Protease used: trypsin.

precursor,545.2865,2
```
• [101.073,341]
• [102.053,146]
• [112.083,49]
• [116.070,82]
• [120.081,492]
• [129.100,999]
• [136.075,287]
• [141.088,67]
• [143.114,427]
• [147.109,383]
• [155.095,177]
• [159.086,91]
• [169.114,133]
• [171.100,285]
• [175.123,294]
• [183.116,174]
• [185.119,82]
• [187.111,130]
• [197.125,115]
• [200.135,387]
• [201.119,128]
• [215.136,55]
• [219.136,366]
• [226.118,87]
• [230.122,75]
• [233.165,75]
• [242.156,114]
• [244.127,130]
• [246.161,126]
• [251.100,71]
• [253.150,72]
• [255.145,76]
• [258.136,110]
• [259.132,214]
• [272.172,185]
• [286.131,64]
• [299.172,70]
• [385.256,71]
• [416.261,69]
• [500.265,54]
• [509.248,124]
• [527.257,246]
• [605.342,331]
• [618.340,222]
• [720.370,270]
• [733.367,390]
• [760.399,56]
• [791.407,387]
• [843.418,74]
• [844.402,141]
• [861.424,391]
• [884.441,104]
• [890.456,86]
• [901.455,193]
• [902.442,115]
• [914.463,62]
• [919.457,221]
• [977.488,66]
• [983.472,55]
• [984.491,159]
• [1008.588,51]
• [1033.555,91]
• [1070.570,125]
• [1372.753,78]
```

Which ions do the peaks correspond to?
immonium Y at 136.075; y2-NH3 at 255.145; y2 at 272.172; b3 at 299.172; y3 at 385.256; y5 at 605.342; y6 at 720.370; y7 at 791.407; y8-H2O at 901.455; y8-NH3 at 902.442; y8 at 919.457

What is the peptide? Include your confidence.
GIQADGYIPR
Chance of being right: 0.99

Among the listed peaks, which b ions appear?
b3.